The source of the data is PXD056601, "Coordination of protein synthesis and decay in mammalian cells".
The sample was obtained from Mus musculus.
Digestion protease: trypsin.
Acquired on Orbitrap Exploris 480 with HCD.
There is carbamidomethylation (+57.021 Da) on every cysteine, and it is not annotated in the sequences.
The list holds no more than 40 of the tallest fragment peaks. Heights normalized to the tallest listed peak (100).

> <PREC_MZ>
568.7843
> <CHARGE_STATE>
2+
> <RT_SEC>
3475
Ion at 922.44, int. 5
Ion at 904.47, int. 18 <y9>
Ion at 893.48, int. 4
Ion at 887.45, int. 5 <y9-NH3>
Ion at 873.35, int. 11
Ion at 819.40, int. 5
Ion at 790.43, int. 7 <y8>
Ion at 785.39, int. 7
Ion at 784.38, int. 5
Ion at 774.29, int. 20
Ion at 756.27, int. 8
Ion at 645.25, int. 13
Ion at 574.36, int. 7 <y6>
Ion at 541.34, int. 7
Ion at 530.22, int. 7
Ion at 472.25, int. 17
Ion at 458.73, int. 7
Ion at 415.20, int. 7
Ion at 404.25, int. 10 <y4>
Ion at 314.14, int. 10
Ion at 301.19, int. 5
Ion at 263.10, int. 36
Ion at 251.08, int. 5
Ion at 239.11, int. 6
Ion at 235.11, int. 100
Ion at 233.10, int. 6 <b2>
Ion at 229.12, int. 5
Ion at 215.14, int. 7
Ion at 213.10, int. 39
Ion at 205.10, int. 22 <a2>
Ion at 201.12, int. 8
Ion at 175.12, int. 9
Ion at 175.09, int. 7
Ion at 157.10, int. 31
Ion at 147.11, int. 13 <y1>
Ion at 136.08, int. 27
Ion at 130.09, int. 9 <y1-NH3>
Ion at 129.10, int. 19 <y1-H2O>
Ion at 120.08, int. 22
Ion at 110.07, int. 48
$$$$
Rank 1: TMNSEAVSGLK
Match confidence: 0.99
Modifications: none
Chemical formula: C46H81N13O18S
Mass error: -0.2 ppm
Explained intensity: 19%
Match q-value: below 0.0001
Source protein: Tudor domain-containing protein 3 (Tdrd3, Q91W18)
Protein positions: 553-563
Organism: Mus musculus
Measured neutral mass: 1135.554 Da
Order not fixed by the main ion series: T1-M2, S4-E5, A6-V7, S8-L10
Likely co-fragmented peptide: DFVEDDTTHG (2+), giving y2 213.10, b2 263.10, y3 314.14, y5 530.22, y6 645.25, y7 774.29, y8 873.35